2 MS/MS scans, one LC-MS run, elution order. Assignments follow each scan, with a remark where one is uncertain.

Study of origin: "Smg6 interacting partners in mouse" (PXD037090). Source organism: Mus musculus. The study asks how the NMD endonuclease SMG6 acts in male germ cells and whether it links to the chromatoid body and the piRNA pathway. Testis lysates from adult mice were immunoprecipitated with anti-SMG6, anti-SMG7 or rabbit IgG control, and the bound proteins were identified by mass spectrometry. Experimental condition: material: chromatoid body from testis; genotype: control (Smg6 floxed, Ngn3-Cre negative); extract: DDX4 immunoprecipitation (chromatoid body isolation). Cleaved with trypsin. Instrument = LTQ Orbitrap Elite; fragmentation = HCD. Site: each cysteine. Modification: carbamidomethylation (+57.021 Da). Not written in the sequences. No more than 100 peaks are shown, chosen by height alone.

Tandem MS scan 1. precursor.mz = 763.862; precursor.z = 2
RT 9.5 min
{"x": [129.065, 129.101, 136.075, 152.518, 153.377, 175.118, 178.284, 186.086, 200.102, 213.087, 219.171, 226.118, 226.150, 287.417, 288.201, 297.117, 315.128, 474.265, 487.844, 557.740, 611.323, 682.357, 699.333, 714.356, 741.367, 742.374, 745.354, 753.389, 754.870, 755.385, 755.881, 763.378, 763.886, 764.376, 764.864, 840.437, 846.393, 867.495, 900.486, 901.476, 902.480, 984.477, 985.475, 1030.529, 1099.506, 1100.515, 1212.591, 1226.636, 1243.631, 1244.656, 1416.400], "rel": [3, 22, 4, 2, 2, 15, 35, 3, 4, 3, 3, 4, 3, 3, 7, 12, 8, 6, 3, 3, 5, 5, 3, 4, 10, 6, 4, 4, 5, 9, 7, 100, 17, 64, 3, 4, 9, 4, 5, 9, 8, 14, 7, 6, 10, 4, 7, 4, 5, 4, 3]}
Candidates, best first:
1. EGQLN(deam)GSSAAHGEIR (prob. 99%)
Mods: deamidation on N5; Calculated monoisotopic mass: 1525.7121 Da; Measured neutral mass: 1525.709 Da; Residues the ladder does not order: G2-Q3, G6-S8, G12-E13
Peaks accounted for:
175.118	y1+
984.477	y10+
297.117	b3-H2O+
1099.506	y11+
315.128	b3+
985.475	y10+ isotope
1212.591	y12+
288.201	y2+
474.265	y4+
682.357	y6+
611.323	y5+
1100.515	y11+ isotope
753.389	y7+
699.333	y14++

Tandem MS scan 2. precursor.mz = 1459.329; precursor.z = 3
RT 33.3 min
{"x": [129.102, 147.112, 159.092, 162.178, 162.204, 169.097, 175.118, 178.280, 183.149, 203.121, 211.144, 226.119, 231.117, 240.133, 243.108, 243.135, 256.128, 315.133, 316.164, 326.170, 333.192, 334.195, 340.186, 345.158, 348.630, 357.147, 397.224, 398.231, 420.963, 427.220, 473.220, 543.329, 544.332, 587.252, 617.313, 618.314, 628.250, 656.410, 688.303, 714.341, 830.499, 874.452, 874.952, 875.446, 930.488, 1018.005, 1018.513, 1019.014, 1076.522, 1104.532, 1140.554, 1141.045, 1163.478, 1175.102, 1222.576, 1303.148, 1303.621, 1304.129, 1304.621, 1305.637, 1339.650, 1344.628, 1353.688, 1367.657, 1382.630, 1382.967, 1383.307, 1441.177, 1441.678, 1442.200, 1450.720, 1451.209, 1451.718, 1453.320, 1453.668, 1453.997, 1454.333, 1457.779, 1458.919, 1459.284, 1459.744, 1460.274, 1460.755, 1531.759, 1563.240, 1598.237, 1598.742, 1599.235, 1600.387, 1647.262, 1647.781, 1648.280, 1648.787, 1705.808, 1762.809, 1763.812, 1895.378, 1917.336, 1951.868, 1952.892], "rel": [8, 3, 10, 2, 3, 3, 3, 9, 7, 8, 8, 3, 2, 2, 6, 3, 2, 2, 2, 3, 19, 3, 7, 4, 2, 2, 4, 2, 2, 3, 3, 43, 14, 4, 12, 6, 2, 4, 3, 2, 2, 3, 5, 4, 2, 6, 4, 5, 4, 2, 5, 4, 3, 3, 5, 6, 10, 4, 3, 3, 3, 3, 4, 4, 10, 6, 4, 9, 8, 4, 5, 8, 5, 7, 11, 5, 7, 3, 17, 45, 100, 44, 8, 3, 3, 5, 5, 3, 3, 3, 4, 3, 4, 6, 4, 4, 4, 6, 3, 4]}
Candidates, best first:
1. MVNQNTYDDVAQDFKYYEDTADEYRDQ(deam)EGTLLPLWK selected as M+1 (prob. 60%)
2. MVNQNTYDDVAQ(deam)DFKYYEDTADEYRDQEGTLLPLWK selected as M+1 (prob. 30%)
Measured neutral mass: 4374.965 Da (M+1 peak)
Peaks accounted for under the best match:
543.329	y4+
333.192	y2+
544.332	y4+ isotope
159.092	immonium W
1303.621	y21++
1441.177	y23++
129.102	y1-H2O+
211.144	internal-LP
203.121	a2+
1441.678	y23++ isotope
183.149	internal-LP-CO
1453.320	precursor-NH3+++
243.108	internal-NQ
874.952	y14++
1598.237	y26++
1598.742	y26++ isotope
1140.554	y19++
1367.657	y22++
1304.129	y21++ isotope
345.158	b3+
656.410	y5+
1762.809	y29++
397.224	internal-PLW
587.252	b5+
875.446	y14++ isotope
1163.478	b10-NH3+
1951.868	y32++
334.195	y2+ isotope
1599.235	y26++ 2nd isotope
147.112	y1+
473.220	b4+
688.303	b6+
1304.621	y21++ 2nd isotope
316.164	y2-NH3+
315.133	internal-AQD
231.117	b2+